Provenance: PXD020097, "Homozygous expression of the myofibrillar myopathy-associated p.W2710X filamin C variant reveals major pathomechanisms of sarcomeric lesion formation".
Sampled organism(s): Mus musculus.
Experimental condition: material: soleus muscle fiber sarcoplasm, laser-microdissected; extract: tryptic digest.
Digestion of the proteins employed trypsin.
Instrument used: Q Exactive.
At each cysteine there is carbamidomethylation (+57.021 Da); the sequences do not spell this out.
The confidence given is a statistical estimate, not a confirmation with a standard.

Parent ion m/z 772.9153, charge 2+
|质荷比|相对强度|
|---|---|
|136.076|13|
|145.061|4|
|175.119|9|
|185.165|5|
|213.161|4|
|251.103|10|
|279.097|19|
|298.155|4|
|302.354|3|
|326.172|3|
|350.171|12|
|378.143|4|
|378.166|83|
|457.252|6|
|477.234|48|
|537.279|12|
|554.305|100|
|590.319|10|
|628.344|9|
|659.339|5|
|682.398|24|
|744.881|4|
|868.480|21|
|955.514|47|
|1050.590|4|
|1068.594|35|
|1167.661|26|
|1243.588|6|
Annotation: 175.119: y1 +R; 457.252: y4 +PGQ; 554.305: y5 +P; 682.398: y6 +K; 868.480: y7 +W; 955.514: y8 +S; 1068.594: y9 +L; 1167.661: y10 +V; 279.097: b2 +(+27.99)-SY; 378.166: b3 +V; 477.234: b4 +V; 590.319: b5 +L; 537.279: y5-17; 1050.590: y9-18; 659.339: b6-18; 251.103: a2; 350.171: a3; 185.165: int(VL-28); 213.161: int(VL); 136.076: imm. Y
Call: (+27.99)-SYVVLSWKPPGQR - fairly confident, 85%
Mods: formylation on the N-terminus; Molecular formula: C72H109N19O19; Calculated mass: 1543.8147 Da; Matched intensity: 93%; Protein match: Myomesin-1 (Myom1, Q62234); Residues: 632-644; Organism: Mus musculus